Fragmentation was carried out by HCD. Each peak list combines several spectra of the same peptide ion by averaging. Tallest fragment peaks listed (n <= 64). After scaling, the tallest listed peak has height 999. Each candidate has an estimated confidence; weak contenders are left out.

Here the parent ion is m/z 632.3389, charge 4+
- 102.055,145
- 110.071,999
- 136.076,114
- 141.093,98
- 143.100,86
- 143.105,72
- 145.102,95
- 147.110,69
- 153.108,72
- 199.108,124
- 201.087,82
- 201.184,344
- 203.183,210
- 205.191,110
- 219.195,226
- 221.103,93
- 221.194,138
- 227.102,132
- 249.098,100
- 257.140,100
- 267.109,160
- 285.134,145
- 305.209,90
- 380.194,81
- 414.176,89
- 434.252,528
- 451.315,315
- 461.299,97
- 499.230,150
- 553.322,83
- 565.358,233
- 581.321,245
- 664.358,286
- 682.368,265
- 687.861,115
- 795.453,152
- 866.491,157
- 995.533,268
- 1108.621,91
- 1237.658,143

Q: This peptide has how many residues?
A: The peptide is 16 residues long.

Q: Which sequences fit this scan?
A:
- [iTRAQ8plex]-EFTLAEIEHFVDPENK[iTRAQ8plex] (very strong, 99%)

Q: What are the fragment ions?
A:
  102.055 imm. E
  110.071 imm. H
  199.108 PE-CO internal
  201.087 AE internal
  227.102 PE internal
  249.098 EH-H2O internal
  257.140 HF-CO internal
  267.109 EH internal
  285.134 HF internal
  305.209 tag ion
  380.194 IEH internal
  414.176 EHF internal
  434.252 b1
  451.315 y1
  499.230 HFVD internal
  553.322 a2
  565.358 y2
  581.321 b2
  664.358 b3-H2O
  682.368 b3
  687.861 b9++
  795.453 b4
  866.491 b5
  995.533 b6
  1108.621 b7
  1237.658 b8

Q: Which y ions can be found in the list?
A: y1 and y2.

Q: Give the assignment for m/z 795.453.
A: The signal at m/z 795.453 corresponds to b4, namely the first 4 residues (EFTL), charge 1+.